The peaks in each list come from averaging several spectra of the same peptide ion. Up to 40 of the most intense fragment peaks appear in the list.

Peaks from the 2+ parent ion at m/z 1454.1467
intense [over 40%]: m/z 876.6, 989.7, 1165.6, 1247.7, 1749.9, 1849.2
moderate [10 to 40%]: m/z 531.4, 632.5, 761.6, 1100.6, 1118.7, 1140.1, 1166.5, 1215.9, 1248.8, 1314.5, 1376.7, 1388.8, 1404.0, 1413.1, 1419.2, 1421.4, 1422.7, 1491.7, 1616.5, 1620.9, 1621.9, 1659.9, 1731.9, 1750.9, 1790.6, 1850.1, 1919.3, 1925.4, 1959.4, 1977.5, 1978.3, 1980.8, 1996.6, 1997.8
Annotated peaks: 876.6 [y8], 1749.9 [y15], 1849.2 [y16], 989.7 [y9], 1247.7 [y11], 1750.9 [y15 M+1], 761.6 [y7], 1118.7 [y10], 1850.1 [y16 M+1], 1621.9 [y14 M+1], 1100.6 [y10-H2O], 1491.7 [y13], 1620.9 [y14], 531.4 [b6 or y5], 1215.9 [y22-H2O++], 1248.8 [y11 M+1], 1376.7 [y12], 632.5 [b7 or y6], 1388.8 [a14]
Leading candidate: AEASTATVEAQVEEDEEEIDETGVEAR
Reliability: good, 90%
Formula: C117H187N31O55 | Monoisotopic mass: 2906.2789 Da | Matched intensity: 54% | Bonds covered: 10 of 26 | Protein match: Nascent polypeptide-associated complex subunit alpha-like protein 2 (At3g49470, Q94JX9) | Protein positions: 155-181 | Organism: Arabidopsis thaliana

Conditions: The sample originates from Arabidopsis thaliana. Fragmented by CID. Fragments were measured at unit resolution, so match them within 0.5 m/z.